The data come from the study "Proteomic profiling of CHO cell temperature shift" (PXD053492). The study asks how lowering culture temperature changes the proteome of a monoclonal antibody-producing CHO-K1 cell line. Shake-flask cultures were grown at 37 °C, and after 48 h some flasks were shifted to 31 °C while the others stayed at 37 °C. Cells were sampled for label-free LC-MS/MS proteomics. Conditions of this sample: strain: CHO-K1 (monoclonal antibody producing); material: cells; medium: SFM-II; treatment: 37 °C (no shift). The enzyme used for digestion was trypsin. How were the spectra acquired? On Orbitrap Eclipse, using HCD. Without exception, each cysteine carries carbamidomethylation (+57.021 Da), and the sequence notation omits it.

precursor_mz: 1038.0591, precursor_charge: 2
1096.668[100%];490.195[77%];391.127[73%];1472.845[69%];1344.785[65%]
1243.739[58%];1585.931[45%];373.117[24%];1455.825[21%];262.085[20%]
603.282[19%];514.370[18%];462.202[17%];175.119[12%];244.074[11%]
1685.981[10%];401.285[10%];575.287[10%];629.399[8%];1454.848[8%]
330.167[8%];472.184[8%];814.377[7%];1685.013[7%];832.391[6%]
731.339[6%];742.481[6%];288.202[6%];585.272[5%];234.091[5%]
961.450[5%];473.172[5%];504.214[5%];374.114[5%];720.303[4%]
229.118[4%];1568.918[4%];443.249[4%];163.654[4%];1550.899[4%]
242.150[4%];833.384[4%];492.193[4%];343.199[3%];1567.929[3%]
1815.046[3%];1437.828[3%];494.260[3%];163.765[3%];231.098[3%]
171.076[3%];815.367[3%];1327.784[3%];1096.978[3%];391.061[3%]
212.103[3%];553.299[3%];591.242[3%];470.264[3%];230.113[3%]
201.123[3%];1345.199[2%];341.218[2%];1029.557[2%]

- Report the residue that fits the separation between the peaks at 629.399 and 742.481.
  Taking the difference yields 113.082, in agreement with leucine or isoleucine (L/I), residue mass 113.084.

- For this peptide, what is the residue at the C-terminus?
  Arginine (R)

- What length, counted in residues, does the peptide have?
  It has 18 residues.

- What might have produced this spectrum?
  CTEVIQTFGPSLLDILLR
Confidence in the match: confident, 99%
Competing matches: nothing close

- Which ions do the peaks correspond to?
  175.119 is y1; 201.123 is internal-SL; 212.103 is internal-QT-H2O; 229.118 is internal-EV; 230.113 is internal-QT; 231.098 is internal-TE; 234.091 is a2; 242.150 is internal-IQ; 244.074 is b2-H2O; 262.085 is b2; 288.202 is y2; 330.167 is internal-TEV; 341.218 is internal-VIQ; 343.199 is internal-IQT; 373.117 is b3-H2O; 391.127 is b3; 401.285 is y3; 443.249 is internal-TEVI; 462.202 is a4; 472.184 is b4-H2O; 490.195 is b4; 514.370 is y4; 575.287 is a5; 585.272 is b5-H2O; 603.282 is b5; 629.399 is y5; 731.339 is b6; 742.481 is y6; 814.377 is b7-H2O; 832.391 is b7; 961.450 is b8-H2O; 1029.557 is parent-NH3++; 1096.668 is y10; 1243.739 is y11; 1344.785 is y12; 1455.825 is y13-NH3; 1472.845 is y13; 1567.929 is y14-H2O; 1585.931 is y14

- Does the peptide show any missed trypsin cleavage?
  Missed sites: 0.

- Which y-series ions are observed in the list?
  y1, y2, y3, y4, y5, y6, y10, y11, y12, y13 and y14.

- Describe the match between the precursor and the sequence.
  Referenced to the computed m/z of 1038.0639, the error is -4.6 ppm.